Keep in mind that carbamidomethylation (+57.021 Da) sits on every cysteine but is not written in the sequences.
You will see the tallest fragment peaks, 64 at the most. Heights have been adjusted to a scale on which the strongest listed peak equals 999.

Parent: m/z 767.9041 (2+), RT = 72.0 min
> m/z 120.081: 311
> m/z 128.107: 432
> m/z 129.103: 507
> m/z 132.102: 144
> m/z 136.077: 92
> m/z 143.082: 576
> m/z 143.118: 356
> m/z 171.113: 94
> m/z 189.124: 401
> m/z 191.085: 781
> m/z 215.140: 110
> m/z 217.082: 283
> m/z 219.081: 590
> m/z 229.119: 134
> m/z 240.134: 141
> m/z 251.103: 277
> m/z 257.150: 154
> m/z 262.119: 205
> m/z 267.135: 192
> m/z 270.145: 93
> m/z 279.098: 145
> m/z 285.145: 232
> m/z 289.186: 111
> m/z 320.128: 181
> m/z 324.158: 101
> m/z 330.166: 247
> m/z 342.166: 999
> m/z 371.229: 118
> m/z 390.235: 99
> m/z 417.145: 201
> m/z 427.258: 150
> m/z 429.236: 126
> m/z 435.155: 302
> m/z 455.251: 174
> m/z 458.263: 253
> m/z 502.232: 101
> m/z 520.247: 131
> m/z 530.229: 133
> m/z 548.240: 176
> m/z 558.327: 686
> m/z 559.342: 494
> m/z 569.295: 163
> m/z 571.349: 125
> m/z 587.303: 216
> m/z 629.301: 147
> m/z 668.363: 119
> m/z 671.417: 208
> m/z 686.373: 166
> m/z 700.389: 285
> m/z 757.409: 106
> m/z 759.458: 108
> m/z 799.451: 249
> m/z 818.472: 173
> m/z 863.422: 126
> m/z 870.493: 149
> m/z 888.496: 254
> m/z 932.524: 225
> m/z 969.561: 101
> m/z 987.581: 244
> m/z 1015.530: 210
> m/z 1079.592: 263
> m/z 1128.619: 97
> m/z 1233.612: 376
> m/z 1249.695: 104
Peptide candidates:
1. SMTDLVESLKEIGI | confident
Formula: C66H115N15O24S
Error: -1.5 ppm
Explained intensity: 38%
Cleavages seen: 10 of 13
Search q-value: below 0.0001
Precursor neutral mass: 1533.794 Da
Order not fixed by the main ion series: S1-M2, S8-L9, K10-E11
Fragment ions:
> m/z 120.081: 311 = ?
> m/z 128.107: 432 = ?
> m/z 129.103: 507 = ?
> m/z 132.102: 144 = y1
> m/z 136.077: 92 = ?
> m/z 143.082: 576 = ?
> m/z 143.118: 356 = ?
> m/z 171.113: 94 = y2-H2O
> m/z 189.124: 401 = y2
> m/z 191.085: 781 = a2
> m/z 215.140: 110 = ?
> m/z 217.082: 283 = ?
> m/z 219.081: 590 = b2
> m/z 229.119: 134 = ?
> m/z 240.134: 141 = ?
> m/z 251.103: 277 = ?
> m/z 257.150: 154 = ?
> m/z 262.119: 205 = ?
> m/z 267.135: 192 = ?
> m/z 270.145: 93 = ?
> m/z 279.098: 145 = ?
> m/z 285.145: 232 = ?
> m/z 289.186: 111 = ?
> m/z 320.128: 181 = b3
> m/z 324.158: 101 = ?
> m/z 330.166: 247 = internal TDL
> m/z 342.166: 999 = ?
> m/z 371.229: 118 = y7-H2O++
> m/z 390.235: 99 = ?
> m/z 417.145: 201 = b4-H2O
> m/z 427.258: 150 = ?
> m/z 429.236: 126 = internal TDLV
> m/z 435.155: 302 = b4
> m/z 455.251: 174 = ?
> m/z 458.263: 253 = internal ESLK
> m/z 502.232: 101 = ?
> m/z 520.247: 131 = a5
> m/z 530.229: 133 = b5-H2O
> m/z 548.240: 176 = b5
> m/z 558.327: 686 = ?
> m/z 559.342: 494 = y5
> m/z 569.295: 163 = ?
> m/z 571.349: 125 = ?
> m/z 587.303: 216 = ?
> m/z 629.301: 147 = b6-H2O
> m/z 668.363: 119 = ?
> m/z 671.417: 208 = ?
> m/z 686.373: 166 = ?
> m/z 700.389: 285 = ?
> m/z 757.409: 106 = ?
> m/z 759.458: 108 = y7
> m/z 799.451: 249 = ?
> m/z 818.472: 173 = ?
> m/z 863.422: 126 = ?
> m/z 870.493: 149 = y8-H2O
> m/z 888.496: 254 = y8
> m/z 932.524: 225 = ?
> m/z 969.561: 101 = y9-H2O
> m/z 987.581: 244 = y9
> m/z 1015.530: 210 = ?
> m/z 1079.592: 263 = ?
> m/z 1128.619: 97 = ?
> m/z 1233.612: 376 = b11
> m/z 1249.695: 104 = ?

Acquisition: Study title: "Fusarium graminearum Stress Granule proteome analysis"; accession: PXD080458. Taxonomy: Fusarium graminearum. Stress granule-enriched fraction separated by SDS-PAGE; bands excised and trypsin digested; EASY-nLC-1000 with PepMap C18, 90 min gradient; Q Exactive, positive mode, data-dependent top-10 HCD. Experimental condition: extract: stress granule-enriched fraction. Protease: trypsin. Measured on Q Exactive.